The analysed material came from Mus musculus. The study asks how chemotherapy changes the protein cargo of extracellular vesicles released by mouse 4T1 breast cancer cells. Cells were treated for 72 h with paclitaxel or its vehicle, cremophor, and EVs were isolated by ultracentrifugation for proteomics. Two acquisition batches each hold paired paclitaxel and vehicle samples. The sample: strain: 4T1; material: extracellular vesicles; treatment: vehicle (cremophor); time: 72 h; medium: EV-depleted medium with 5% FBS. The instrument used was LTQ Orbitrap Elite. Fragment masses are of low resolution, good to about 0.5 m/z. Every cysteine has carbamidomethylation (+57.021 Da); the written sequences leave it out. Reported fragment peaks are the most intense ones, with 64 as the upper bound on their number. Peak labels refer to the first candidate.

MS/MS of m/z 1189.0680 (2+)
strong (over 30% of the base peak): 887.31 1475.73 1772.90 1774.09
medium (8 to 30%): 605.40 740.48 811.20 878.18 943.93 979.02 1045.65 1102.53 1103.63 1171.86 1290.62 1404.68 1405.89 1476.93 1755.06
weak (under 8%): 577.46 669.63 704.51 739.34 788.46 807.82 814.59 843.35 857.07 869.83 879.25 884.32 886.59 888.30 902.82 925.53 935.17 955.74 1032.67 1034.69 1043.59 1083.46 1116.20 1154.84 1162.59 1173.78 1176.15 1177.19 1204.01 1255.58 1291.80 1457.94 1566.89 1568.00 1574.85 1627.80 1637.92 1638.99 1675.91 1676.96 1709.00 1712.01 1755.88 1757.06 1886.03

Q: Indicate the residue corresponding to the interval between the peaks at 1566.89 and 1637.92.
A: The distance between the peaks is 71.03, which fits the residue mass of alanine (A), 71.04.

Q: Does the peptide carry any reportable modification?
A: No, none.

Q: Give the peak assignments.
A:
740.48 y7
1045.65 y10 +PHA
1102.53 y11 +G
1290.62 y13 +ST
1404.68 y14 +N
1475.73 y15 +A
1574.85 y16 +V
1675.91 y17 +T
1772.90 y18 +P
887.31 y18²⁺
1886.03 y19 +L
943.93 y19²⁺
605.40 b5
1566.89 b15
1637.92 b16 +A
1709.00 b17 +A
1755.06 y18-H2O
878.18 y18-H2O²⁺
955.74 b9-H2O
577.46 a5
811.20 y8 or b16-NH3²⁺
1103.63 y11+i
1291.80 y13+i
1638.99 b16+i
1676.96 y17+i
1774.09 y18+i

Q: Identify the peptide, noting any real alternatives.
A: YQEALPTVANSTGPHAASCFGAK
Estimated probability: 99%
Also possible: n/a

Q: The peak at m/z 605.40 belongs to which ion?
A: The ion b5 accounts for m/z 605.40: the first 5 residues (YQEAL), charge 1+.

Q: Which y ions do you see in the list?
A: y7, y10, y11, y13, y14, y15, y16, y17, y18 and y19.